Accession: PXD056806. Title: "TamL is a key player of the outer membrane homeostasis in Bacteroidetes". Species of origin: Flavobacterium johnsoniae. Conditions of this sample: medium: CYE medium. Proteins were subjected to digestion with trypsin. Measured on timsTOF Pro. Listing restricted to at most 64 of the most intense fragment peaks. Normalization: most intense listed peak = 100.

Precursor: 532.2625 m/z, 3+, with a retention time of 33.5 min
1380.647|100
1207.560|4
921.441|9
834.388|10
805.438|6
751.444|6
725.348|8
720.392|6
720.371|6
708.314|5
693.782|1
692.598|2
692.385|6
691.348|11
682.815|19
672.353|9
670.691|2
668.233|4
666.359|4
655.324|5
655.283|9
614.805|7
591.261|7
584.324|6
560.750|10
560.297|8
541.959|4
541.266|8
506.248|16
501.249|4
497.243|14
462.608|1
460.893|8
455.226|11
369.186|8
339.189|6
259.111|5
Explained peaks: 460.893: y11(3+), 655.324: b5-NH3, 672.353: b5, 708.314: y6-NH3, 725.348: y6, 1380.647: y11
Top candidate: TIDWRPTYSVNDK
Conf.: likely
Other contenders: none
Neutral mass: 1593.766 Da